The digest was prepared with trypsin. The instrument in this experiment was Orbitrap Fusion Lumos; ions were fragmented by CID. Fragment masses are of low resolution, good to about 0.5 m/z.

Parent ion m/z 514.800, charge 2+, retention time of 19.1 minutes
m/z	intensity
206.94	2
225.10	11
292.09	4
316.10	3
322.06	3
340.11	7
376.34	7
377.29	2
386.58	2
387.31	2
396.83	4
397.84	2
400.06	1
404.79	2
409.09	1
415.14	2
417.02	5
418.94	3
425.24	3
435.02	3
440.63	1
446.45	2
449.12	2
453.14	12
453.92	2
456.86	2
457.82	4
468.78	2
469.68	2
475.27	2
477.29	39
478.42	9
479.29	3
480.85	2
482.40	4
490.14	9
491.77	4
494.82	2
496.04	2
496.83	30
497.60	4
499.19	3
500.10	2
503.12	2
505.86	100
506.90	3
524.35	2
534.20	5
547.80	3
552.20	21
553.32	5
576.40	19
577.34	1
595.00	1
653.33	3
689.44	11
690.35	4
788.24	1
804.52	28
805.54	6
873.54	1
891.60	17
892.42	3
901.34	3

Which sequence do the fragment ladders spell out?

Precursor record: m/z 514.800 | charge 2+ | neutral mass 1027.585 Da.

The y series goes from the C-terminus, and its starting value is water plus a proton (19.018):
y1 376.34: +357.32 = K(+229.16)
y2 477.29: +100.95 = T
y3 576.40: +99.11 = V
y4 689.44: +113.04 = L/I
y5 804.52: +115.08 = D
y6 891.60: +87.08 = S
From the final y ion to the whole peptide (MH+): 136.99 = H

b series, N-terminal end first, starting from the mass of a proton (1.007):
b2 225.10: +224.09 = a gap, perhaps H + S
b3 340.11: +115.01 = D
b4 453.14: +113.03 = L/I
b5 552.20: +99.06 = V
b6 653.33: +101.13 = T
MH+ less water exceeds the last b ion by 357.25, corresponding to K(+229.16)

We match the spectrum to HSDLVTK(tmt), calculated mass 1027.586 Da. The steps do not tell L from I, so the letters chosen there are not shown by the ladders.

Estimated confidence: very strong
Peak labels: 376.34 is y1, 477.29 is y2, 576.40 is y3, 689.44 is y4, 804.52 is y5, 891.60 is y6, 225.10 is b2, 340.11 is b3, 453.14 is b4, 552.20 is b5, 653.33 is b6, 322.06 is b3-18, 534.20 is b5-18, 425.24 is a4, 505.86 is p-18^2+, 377.29 is y1 isotope, 478.42 is y2 isotope, 553.32 is b5 isotope, 577.34 is y3 isotope, 690.35 is y4 isotope, 805.54 is y5 isotope, 892.42 is y6 isotope